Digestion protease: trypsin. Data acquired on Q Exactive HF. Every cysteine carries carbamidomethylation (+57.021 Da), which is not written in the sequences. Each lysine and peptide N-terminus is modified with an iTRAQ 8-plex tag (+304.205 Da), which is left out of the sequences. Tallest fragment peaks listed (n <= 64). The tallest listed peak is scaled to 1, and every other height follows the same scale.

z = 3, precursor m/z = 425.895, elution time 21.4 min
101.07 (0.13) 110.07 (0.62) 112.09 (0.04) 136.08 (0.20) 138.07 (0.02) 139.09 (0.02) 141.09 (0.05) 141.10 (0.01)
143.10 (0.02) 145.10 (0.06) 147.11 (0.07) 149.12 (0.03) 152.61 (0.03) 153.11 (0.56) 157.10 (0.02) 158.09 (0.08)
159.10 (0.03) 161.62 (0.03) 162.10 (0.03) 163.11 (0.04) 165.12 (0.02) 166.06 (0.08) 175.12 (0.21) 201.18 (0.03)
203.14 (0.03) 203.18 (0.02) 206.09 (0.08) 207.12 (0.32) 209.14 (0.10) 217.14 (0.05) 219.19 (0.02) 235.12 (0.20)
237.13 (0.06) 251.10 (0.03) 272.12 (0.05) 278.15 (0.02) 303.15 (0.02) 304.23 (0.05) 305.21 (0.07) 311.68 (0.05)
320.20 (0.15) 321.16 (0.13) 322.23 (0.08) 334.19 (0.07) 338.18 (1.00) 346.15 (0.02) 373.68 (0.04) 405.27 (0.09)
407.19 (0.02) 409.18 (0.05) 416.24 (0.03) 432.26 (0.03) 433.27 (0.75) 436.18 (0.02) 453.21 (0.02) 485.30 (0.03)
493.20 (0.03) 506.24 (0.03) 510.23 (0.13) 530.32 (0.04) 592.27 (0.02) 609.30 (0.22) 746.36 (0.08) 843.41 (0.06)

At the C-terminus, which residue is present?
Arginine (R)

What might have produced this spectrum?
QPHVGDYR (confidence 0.99)

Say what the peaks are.
175.12 y1; 338.18 y2; 453.21 y3; 510.23 y4; 609.30 y5; 746.36 y6; 373.68 y6++; 843.41 y7; 433.27 b1; 530.32 b2; 334.19 b3++; 158.09 y1-NH3; 321.16 y2-NH3; 436.18 y3-NH3; 493.20 y4-NH3; 592.27 y5-NH3; 405.27 a1; 157.10 internal-VG; 207.12 internal-PH-CO; 209.14 internal-HV-CO; 235.12 internal-PH; 237.13 internal-HV; 272.12 internal-VGD; 409.18 internal-HVGD; 506.24 internal-PHVGD; 101.07 imm(Q); 110.07 imm(H); 112.09 imm(R-NH3); 136.08 imm(Y)